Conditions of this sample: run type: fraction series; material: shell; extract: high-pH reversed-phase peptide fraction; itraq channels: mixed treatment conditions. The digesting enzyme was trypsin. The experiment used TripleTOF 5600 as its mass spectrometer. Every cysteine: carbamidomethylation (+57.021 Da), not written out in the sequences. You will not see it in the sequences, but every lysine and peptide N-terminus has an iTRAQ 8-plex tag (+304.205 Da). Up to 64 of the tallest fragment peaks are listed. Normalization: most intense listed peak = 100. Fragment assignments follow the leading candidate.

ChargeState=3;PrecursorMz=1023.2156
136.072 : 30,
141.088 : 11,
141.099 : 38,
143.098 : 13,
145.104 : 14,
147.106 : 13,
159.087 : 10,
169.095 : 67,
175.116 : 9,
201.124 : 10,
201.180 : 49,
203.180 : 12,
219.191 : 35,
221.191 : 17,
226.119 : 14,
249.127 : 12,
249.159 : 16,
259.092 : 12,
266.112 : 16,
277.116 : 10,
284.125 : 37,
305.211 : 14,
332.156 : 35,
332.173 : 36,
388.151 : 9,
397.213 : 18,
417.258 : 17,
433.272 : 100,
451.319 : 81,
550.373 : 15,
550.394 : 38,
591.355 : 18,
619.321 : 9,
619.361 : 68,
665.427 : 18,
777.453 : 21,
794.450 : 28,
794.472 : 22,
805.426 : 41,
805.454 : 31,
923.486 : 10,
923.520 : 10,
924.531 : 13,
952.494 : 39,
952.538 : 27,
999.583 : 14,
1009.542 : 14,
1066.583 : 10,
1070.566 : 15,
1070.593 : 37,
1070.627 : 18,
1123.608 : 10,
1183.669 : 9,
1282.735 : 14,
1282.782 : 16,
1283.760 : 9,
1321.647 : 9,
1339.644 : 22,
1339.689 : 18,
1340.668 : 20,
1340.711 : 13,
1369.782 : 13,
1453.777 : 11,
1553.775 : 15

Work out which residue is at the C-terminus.
Lysine, K.

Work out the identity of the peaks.
451.319 → y1
550.394 → y2
794.450 → y4
923.486 → y5
1070.566 → y6
1183.669 → y7
433.272 → b1
619.361 → b2
805.426 → b3
952.494 → b4
1339.644 → b9
1553.775 → b11
1321.647 → b9-H2O
591.355 → a2
305.211 → cleaved tag

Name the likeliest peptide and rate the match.
QWWFGGGTDLTPAYIFEEDVK - secure, 99%